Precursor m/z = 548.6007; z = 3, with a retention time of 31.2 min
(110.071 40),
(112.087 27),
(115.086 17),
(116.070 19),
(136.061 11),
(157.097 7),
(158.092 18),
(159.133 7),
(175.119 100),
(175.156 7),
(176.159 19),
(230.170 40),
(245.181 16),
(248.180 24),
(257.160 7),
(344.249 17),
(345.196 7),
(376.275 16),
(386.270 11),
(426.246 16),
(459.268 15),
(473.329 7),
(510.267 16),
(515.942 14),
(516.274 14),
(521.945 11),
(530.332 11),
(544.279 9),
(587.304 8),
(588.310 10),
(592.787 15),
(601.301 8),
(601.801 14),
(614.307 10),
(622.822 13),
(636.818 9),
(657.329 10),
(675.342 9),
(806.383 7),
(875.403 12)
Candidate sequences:
1) [TMT6plex]-RERS[Phospho]MSENAVR: highly likely
Mods: a TMT 6/10/11-plex tag on the N-terminus and phosphorylation on S4 | Chemical formula: C59[13C]4H112N22[15N]O24PS | Bond coverage: 6 of 10 | Protein's organism: Homo sapiens | Precursor neutral mass: 1642.780 Da
Peak identities:
y1: 175.119
intact tag: 230.170
immonium R-NH3: 112.087
y1-NH3: 158.092
y4: 459.268
parent-H3PO4+++ isotope: 516.274
parent-H3PO4+++: 515.942
y8-H3PO4: 875.403
b1: 386.270
y5: 588.310
y6-H2O: 657.329
b9-H3PO4++: 636.818
y6: 675.342
b7-H3PO4++: 544.279
b8-H3PO4++: 601.301
y7: 806.383
y2-NH3: 257.160

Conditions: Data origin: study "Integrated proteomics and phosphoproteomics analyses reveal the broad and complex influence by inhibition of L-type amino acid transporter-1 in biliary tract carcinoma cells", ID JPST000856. The sample analysed here came from Homo sapiens. Sample conditions: strain: KKU-100; material: biliary tract cancer cells; extract: IMAC phosphopeptide enrichment. Proteins were digested with trypsin. Instrument = Q Exactive.